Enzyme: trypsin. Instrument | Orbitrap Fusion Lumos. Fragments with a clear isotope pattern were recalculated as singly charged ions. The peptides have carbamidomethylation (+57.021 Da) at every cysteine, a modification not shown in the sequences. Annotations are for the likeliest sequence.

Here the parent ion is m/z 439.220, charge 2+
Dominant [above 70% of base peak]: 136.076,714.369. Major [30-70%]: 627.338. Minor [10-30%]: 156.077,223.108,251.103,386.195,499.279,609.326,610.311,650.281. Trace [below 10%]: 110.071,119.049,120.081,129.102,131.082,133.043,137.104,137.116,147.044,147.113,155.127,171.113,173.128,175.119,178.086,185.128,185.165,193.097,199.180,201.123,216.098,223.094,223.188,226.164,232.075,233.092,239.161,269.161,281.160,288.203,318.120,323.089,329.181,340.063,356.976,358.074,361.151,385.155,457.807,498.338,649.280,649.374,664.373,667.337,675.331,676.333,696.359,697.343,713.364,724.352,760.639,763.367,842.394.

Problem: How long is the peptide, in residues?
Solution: A total of 7 residues.

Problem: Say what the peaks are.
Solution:
136.076 → imm(Y)
714.369 → y_6
627.338 → y_5
223.108 → a_2
499.279 → y_4
386.195 → y_3
610.311 → y_5-NH3
251.103 → b_2
697.343 → y_6-NH3
226.164 → y_2
696.359 → y_6-H2O
137.116 → y_1-H2O
216.098 → SQ internal
155.127 → y_1
133.043 → imm(C(cam))
361.151 → b_3-H2O
329.181 → SQI internal
233.092 → b_2-H2O
232.075 → CA internal

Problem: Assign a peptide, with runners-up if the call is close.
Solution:
- YSQICAK[Label:13C(6)15N(2)] - 99%